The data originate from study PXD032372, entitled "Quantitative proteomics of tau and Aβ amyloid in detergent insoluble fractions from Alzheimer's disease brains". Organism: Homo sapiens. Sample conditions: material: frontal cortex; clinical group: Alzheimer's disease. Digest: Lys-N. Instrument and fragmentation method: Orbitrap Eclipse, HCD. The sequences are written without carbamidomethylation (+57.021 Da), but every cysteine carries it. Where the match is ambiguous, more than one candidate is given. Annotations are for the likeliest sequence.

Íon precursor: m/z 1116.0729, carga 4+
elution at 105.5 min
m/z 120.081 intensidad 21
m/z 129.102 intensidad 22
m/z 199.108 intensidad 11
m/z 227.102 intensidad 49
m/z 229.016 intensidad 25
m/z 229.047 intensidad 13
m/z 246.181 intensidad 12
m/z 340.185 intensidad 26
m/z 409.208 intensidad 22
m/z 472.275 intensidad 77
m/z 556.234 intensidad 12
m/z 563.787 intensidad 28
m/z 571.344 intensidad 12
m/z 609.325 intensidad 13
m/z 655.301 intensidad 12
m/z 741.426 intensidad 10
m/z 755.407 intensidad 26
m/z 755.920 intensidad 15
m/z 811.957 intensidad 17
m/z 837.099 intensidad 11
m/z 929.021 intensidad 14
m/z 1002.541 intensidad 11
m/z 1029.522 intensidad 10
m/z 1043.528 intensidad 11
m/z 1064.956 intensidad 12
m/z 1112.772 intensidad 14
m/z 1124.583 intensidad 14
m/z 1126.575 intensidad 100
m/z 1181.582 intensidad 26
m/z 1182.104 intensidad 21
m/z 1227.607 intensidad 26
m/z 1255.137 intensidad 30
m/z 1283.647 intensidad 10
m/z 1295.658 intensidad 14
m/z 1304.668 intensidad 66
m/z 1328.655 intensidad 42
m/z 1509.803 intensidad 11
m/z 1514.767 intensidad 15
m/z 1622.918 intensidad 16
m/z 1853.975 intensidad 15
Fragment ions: immonium F = 120.081 | y1-H2O = 129.102 | internal TP = 199.108 | internal PE = 227.102 | y2 = 246.181 | internal PEI = 340.185 | y4 = 472.275 | internal PSQNE = 556.234 | y10²⁺ = 563.787 | y5 = 571.344 | internal PSQNEV = 655.301 | b13²⁺ = 755.407 | b14²⁺ = 811.957 | b21³⁺ = 837.099 | b16²⁺ = 929.021 | b17²⁺ = 1002.541 | y9 = 1029.522 | b19²⁺ = 1124.583 | y10 = 1126.575 | b20²⁺ = 1181.582 | y11 = 1227.607 | b21²⁺ = 1255.137 | b22-H2O²⁺ = 1295.658 | b22²⁺ = 1304.668 | y12 = 1328.655 | b13 = 1509.803 | y14 = 1514.767 | b14 = 1622.918 | y17 = 1853.975
Top candidate: KVTPTKELQQENIISFFEDNFVPEISVTTPSQNEVPEVK (confidence 0.90)
Modifications: none
Chemical formula: C200H314N48O67
Monoisotopic mass: 4460.2639 Da
Error: -0.3 ppm
Protein's organism: Homo sapiens
Order not shown by the fragments: K1-I13, S15-F16, E18-D19, P23-I25, S26-V27, S31-E34, P36-E37, V38-K39